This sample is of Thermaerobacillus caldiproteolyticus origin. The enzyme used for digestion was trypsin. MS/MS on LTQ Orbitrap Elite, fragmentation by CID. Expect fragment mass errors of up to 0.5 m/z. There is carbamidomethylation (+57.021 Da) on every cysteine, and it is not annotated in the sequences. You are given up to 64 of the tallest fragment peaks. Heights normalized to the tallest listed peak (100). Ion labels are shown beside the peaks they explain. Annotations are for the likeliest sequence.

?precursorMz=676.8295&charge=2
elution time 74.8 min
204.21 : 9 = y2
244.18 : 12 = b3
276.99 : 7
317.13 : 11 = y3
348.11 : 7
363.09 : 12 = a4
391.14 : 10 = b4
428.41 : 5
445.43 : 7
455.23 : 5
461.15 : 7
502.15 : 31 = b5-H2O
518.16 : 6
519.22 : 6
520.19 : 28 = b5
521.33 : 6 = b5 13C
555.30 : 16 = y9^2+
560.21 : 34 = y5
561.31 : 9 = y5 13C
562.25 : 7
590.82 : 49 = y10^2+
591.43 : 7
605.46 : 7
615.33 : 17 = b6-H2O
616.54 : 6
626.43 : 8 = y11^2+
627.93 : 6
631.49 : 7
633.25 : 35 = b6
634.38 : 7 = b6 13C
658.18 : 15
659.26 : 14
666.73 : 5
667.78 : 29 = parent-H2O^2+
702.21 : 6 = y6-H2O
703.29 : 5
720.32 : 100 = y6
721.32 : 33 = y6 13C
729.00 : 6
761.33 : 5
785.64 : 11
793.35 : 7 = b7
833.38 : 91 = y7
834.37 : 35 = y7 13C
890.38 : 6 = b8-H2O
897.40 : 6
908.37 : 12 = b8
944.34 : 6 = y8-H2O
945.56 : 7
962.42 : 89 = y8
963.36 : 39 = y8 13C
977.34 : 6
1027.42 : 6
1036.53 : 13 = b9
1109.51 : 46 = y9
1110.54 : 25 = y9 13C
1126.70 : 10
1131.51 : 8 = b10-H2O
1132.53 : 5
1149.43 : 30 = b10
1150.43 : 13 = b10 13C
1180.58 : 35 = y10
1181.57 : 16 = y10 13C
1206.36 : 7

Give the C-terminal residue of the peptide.
Lysine [K].

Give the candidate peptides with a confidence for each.
TAAFEICDQLGK, very strong

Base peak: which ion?
m/z 720.32 represents y6, namely the last 6 residues (CDQLGK), charge 1+.